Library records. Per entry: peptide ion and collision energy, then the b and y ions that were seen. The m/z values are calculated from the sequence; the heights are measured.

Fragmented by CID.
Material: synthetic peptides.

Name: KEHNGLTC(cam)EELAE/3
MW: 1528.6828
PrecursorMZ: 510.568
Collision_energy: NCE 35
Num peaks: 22
148.060 3 y1
198.106 1 b3 2+
219.098 4 y2
255.127 1 b4 2+
258.145 1 b2
332.182 1 y3
340.180 1 b6 2+
390.704 1 b7 2+
395.204 1 b3
461.224 7 y4
535.240 1 b9 2+
566.268 1 b5
590.267 1 y5
599.761 3 b10 2+
656.304 31 b11 2+
679.352 1 b6
691.822 100 b12 2+
750.297 1 y6
780.400 1 b7
851.345 1 y7
940.431 1 b8
1135.494 1 y10

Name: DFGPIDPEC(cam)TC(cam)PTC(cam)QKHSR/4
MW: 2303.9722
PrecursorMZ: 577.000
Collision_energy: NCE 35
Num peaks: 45
175.119 2 y1
200.109 1 y3 2+
219.126 1 y5 3+
262.151 4 y2
263.103 14 b2
264.156 1 y4 2+
272.470 1 y6 3+
306.152 1 y7 3+
320.124 6 b3
328.185 1 y5 2+
338.503 2 y8 3+
399.210 2 y3
408.201 1 y6 2+
417.177 3 b4
425.529 7 y10 3+
478.873 7 y11 3+
507.251 24 y8 2+
527.305 3 y4
530.261 13 b5
554.238 35 y13 3+
587.266 11 y9 2+
592.580 31 y14 3+
630.275 1 y15 3+
637.790 35 y10 2+
645.288 12 b6
655.363 1 y5
662.626 27 y16 3+
681.633 100 y17 3+
681.950 100 b17 3+
710.961 2 b18 3+
717.805 12 y11 2+
730.656 4 y18 3+
742.341 1 b7
782.327 12 y12 2+
830.853 5 y13 2+
871.383 3 b8
888.367 3 y14 2+
916.442 1 y7
944.909 1 y15 2+
1013.495 1 y8
1022.422 1 b17 2+
1031.414 1 b9
1132.462 1 b10
1274.573 1 y10
1292.492 1 b11

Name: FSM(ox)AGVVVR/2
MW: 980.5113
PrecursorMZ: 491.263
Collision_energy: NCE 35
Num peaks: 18
175.119 9 y1
235.108 14 b2
265.176 1 y5 2+
274.187 22 y2
373.256 49 y3
374.213 81 y7 2+
382.143 21 b3
417.729 34 y8 2+
453.180 36 b4
472.324 25 y4
510.202 6 b5
529.346 100 y5
600.383 91 y6
609.270 16 b6
708.339 9 b7
747.418 35 y7
807.407 6 b8
834.450 8 y8

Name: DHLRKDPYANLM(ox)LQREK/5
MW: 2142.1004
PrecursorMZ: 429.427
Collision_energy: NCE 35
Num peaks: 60
127.050 1 b2 2+
147.113 8 y1
183.592 3 b3 2+
187.443 7 y4 3+
216.632 2 y3 2+
217.463 3 b5 3+
225.138 3 y5 3+
253.093 15 b2
255.805 22 b6 3+
274.150 2 y6 3+
276.155 6 y2
280.661 4 y4 2+
288.156 2 b7 3+
311.844 27 y7 3+
325.690 11 b5 2+
337.203 28 y5 2+
342.510 43 b8 3+
349.859 9 y8 3+
366.177 30 b3
366.189 30 b9 3+
373.538 15 y9 3+
383.204 73 b6 2+
404.204 25 b10 3+
410.721 77 y6 2+
427.892 1 y10 3+
432.257 3 y3
441.898 21 b11 3+
490.910 21 b12 3+
498.585 15 y12 3+
513.262 35 b8 2+
524.284 100 y8 2+
541.284 8 y13 3+
548.780 27 b9 2+
559.803 87 y9 2+
560.315 54 y4
571.291 12 b14 3+
593.317 4 y14 3+
605.802 25 b10 2+
623.325 3 b15 3+
631.012 3 y15 3+
641.335 7 y10 2+
650.373 2 b5
662.344 11 b11 2+
666.339 1 b16 3+
673.399 6 y5
676.698 2 y16 3+
689.861 7 y11 2+
735.862 4 b12 2+
747.375 1 y12 2+
765.400 1 b6
792.404 1 b13 2+
820.435 1 y6
856.433 1 b14 2+
862.453 1 b7
889.473 1 y14 2+
933.519 1 y7
934.483 1 b15 2+
999.005 1 b16 2+
1025.516 1 b8
1096.553 1 b9

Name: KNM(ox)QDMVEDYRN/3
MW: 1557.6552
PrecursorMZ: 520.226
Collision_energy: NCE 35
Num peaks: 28
243.145 5 b2
284.130 4 y4 2+
289.162 10 y2
317.137 6 b5 2+
348.651 24 y5 2+
382.657 34 b6 2+
390.181 71 b3
398.185 33 y6 2+
432.191 55 b7 2+
452.225 39 y3
463.705 22 y7 2+
496.712 100 b8 2+
518.239 1 b4
554.226 22 b9 2+
567.252 74 y4
585.248 4 y9 2+
633.266 35 b5
635.758 12 b10 2+
696.295 76 y5
713.808 87 b11 2+
715.787 97 y11 2+
764.307 31 b6
795.363 17 y6
863.375 19 b7
926.404 4 y7
992.418 7 b8
1107.445 1 b9
1270.508 1 b10